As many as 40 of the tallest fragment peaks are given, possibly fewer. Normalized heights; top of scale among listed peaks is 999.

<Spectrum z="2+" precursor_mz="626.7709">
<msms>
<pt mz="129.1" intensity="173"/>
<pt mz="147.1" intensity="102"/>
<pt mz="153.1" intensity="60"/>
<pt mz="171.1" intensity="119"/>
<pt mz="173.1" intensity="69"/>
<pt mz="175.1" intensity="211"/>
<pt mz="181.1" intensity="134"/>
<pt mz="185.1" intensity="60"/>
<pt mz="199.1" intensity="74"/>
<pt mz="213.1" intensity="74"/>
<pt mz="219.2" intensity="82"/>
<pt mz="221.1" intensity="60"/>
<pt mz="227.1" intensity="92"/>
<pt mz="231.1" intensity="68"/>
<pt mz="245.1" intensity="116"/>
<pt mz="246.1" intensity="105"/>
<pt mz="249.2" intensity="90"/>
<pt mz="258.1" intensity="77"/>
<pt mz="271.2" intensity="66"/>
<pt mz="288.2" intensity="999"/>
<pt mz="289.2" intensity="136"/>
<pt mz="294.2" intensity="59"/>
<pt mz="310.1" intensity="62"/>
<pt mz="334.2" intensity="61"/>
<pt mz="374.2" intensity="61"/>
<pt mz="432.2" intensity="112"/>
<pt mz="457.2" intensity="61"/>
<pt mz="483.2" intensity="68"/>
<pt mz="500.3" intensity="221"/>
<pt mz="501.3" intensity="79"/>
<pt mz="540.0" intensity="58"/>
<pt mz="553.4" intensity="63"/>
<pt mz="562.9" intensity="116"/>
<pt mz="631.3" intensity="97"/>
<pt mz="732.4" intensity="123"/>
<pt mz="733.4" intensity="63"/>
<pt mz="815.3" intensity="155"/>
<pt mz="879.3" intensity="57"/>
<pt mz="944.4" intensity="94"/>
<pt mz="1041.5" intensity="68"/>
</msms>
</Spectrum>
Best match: M[Oxidation]PEM[Oxidation]TMPDIR (prob. 0.99)
Intensity explained: 50%
Cleavages seen: 8 of 9
From protein: Periaxin (Prx, O55103)
Residues: 648-657
Residues the ladder does not order: P7-D8
Annotation:
| m/z | ion |
|---|---|
| 175.1 | y1 |
| 227.1 | b2-H2O |
| 245.1 | b2 |
| 271.2 | y2-NH3 |
| 288.2 | y2 |
| 374.2 | b3 |
| 483.2 | y4-NH3 |
| 500.3 | y4 |
| 501.3 | y4 isotope |
| 553.4 | y9++ |
| 631.3 | y5 |
| 732.4 | y6 |
| 733.4 | y6 isotope |
| 879.3 | y7 |

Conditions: Sample source (organism): Mus musculus. Spinal cord lysates (100 µg) separated by 10% SDS-PAGE, Coomassie stained, each lane cut into six slices, in-gel trypsin digestion, C18 desalting; LC-MS/MS on Orbitrap Fusion Lumos. Conditions of this sample: material: spinal cord lysate; extract: SDS-PAGE gel slice, in-gel trypsin digest. The data come from Orbitrap Fusion Lumos. Fragments were measured at unit resolution, so match them within 0.5 m/z.